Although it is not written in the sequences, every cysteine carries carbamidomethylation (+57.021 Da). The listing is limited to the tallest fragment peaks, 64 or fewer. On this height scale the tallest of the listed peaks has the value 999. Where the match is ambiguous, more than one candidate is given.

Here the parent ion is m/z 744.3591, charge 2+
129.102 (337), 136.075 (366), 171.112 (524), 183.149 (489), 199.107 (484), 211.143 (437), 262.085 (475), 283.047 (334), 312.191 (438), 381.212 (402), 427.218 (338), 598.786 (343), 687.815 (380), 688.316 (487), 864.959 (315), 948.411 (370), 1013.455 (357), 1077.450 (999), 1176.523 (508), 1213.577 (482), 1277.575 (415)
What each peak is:
y3 +YAK: 381.212
y7: 948.411
y8 +E: 1077.450
y9 +V: 1176.523
y10 +T: 1277.575
y11 2+ +P: 687.815
b2 +LP: 211.143
b3 +T: 312.191
y1-H2O: 129.102
y8-CH4SO: 1013.455
y10-CH4SO: 1213.577
a2: 183.149
internal PT-CO: 171.112
internal PT: 199.107
internal PTVE: 427.218
immonium Y: 136.075
y11 2+ iso1: 688.316
Best hit: LPTVEEYM(ox)QYAK 99%
Intensity explained: 84%; Measured neutral mass: 1486.704 Da

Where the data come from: Recorded for this sample: material: biological traces on historical clothing; extract: SDS-PAGE single band, trypsin digest. enzyme=trypsin. MS used: Orbitrap Astral.